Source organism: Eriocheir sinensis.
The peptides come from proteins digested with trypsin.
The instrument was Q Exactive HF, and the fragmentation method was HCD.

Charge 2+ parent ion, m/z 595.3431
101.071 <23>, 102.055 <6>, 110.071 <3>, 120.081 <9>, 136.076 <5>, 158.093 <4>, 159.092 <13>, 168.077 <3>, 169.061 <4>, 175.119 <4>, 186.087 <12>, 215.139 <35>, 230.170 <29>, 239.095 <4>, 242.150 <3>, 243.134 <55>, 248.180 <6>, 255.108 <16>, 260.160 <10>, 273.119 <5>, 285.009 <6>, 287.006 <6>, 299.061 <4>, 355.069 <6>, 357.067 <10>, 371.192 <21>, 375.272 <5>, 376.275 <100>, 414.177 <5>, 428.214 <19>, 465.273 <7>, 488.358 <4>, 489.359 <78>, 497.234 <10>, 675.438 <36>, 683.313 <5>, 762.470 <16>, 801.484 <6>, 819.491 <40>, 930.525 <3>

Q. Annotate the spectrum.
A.
- Q immonium, 101.071
- a1, 102.055
- internal-QG-CO, 158.093
- W immonium, 159.092
- internal-QG, 186.087
- a2, 215.139
- whole tag, 230.170
- internal-LQ, 242.150
- b2, 243.134
- internal-QGS-H2O, 255.108
- internal-QGS, 273.119
- b3, 371.192
- y1, 376.275
- b4, 428.214
- y6-H2O 2+, 465.273
- y2, 489.359
- b5-H2O, 497.234
- y3, 675.438
- b6-H2O, 683.313
- y4, 762.470
- y5-H2O, 801.484
- y5, 819.491
- y6-NH3, 930.525

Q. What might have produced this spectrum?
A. ELQGSWIK[TMT6plex]
Confidence: confident
Next best: none

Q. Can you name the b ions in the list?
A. b2, b3 and b4.